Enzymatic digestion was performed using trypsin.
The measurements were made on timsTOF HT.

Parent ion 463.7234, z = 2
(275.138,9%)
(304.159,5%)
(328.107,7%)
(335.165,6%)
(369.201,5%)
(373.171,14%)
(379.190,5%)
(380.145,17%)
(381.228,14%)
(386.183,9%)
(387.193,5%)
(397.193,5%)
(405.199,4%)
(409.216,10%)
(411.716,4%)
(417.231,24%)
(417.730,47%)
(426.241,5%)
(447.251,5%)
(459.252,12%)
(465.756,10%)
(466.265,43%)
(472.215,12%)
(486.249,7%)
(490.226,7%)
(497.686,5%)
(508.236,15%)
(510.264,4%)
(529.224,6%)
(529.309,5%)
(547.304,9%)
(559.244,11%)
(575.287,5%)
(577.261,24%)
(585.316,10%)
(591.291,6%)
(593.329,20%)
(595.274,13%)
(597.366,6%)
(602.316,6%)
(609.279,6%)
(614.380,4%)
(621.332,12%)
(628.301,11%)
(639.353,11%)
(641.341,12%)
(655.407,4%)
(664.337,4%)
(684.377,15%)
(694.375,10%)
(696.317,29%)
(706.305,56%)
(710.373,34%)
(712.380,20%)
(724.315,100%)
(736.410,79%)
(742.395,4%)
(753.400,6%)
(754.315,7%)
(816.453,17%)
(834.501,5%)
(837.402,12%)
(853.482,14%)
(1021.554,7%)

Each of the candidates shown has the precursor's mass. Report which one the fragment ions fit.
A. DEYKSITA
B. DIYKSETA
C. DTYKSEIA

Best fit: C
The number of matched b and y ions is 1 for A, 2 for B and 7 for C.

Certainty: 99%
Peak annotations: b(3) = 380.145, b(4)-H2O = 490.226, b(4) = 508.236, y(5) = 547.304, b(5)-H2O = 577.261, b(5) = 595.274, a(6) = 696.317, b(6)-H2O = 706.305, y(6) = 710.373, b(6) = 724.315, b(7) = 837.402